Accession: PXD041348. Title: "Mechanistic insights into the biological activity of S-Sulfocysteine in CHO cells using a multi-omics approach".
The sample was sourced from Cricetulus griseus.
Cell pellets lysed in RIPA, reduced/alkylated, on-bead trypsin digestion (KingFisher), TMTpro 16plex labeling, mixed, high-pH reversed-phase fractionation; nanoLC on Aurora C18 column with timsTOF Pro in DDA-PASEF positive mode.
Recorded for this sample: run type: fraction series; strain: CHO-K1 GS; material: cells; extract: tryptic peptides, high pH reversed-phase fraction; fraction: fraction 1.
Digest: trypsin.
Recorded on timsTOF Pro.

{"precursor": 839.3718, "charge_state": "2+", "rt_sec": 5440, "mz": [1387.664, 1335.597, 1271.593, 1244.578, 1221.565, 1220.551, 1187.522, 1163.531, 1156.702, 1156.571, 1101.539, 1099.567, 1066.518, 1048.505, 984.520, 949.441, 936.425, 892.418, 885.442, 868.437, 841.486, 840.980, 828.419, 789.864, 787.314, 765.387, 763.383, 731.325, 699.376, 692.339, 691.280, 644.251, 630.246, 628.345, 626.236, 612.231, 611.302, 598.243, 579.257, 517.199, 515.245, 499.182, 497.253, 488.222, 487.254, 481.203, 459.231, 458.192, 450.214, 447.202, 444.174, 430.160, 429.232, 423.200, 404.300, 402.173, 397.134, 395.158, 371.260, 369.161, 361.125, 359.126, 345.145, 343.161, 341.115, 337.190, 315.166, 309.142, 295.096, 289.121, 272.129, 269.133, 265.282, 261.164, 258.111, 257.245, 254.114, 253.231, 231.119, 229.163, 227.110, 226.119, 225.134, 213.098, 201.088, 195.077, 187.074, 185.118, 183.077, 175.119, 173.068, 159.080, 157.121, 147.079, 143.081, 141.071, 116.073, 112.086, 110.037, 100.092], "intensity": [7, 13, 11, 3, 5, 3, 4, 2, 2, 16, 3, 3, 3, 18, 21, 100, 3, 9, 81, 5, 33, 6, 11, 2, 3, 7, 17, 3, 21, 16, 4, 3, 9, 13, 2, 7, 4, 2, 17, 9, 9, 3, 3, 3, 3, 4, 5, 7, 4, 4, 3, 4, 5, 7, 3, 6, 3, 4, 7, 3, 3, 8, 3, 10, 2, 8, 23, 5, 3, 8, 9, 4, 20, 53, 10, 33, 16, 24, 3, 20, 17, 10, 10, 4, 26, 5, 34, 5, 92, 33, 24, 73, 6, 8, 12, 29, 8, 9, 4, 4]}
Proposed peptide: [Acetyl]-ASAADGDVGEALEQM[Oxidation]R (confidence 99%)
Molecular formula: C66H108N20O29S; Explained intensity: 46%
Matched peaks: y1 175.119, y3 450.214, y4 579.257, y5 692.339, y6 763.383, y7 892.418, y8 949.441, y9 1048.505, y10 1163.531, y11 1220.551, y12 1335.597, b2 201.088, b3 272.129, b4 343.161, b5 458.192, b7 630.246, y5-CH4SO 628.345, y6-CH4SO 699.376, y7-CH4SO 828.419, y8-CH4SO 885.442, y12-CH4SO 1271.593, b2-H2O 183.077, b3-H2O 254.114, b7-H2O 612.231, a4 315.166, int. AAD 258.111, imm. R-NH3 112.086